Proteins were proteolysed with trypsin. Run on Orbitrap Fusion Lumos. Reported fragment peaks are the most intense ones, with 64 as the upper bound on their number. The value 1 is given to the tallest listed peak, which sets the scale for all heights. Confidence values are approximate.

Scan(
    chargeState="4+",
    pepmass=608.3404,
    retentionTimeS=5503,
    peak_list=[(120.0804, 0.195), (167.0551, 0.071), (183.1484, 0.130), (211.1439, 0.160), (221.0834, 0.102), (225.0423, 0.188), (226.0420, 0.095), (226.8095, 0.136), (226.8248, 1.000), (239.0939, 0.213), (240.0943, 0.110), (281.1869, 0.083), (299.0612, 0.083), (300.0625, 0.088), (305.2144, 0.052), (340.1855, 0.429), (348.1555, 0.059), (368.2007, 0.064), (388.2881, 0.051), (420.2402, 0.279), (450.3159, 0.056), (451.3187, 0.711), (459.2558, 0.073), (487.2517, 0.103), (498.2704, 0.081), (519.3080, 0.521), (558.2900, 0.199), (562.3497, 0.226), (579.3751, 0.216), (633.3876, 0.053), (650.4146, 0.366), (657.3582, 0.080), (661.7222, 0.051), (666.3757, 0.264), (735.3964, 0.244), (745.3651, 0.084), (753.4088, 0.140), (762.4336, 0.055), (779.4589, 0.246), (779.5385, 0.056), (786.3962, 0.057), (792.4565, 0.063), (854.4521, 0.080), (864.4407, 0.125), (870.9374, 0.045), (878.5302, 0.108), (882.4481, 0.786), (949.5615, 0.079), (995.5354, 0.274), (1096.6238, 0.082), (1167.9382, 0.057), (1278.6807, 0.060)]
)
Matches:
1) [TMTpro]-DVFSELPLEFAVEAQK[TMTpro]: 99%
Mods: a TMTpro tag on the N-terminus and a TMTpro tag on K16; Cleavages seen: 13 of 15; Measured neutral mass: 2429.332 Da
Assigned peaks: b5 at 882.4481 | y1 at 451.3187 | b2 at 519.3080 | int ELP at 340.1855 | y3 at 650.4146 | b1 at 420.2402 | b6 at 995.5354 | b3 at 666.3757 | y4 at 779.4589 | b4-H2O at 735.3964 | y2-NH3 at 562.3497 | y2 at 579.3751 | int PLEFA at 558.2900 | imm F at 120.0804 | int LP at 211.1439 | b4 at 753.4088 | int LP-CO at 183.1484 | b5-H2O at 864.4407 | y5 at 878.5302 | int PLEF at 487.2517 | y7 at 1096.6238 | int PLEFAV at 657.3582 | a5 at 854.4521 | y6 at 949.5615 | int EFA at 348.1555 | y4-NH3 at 762.4336 | y3-NH3 at 633.3876 | intact tag at 305.2144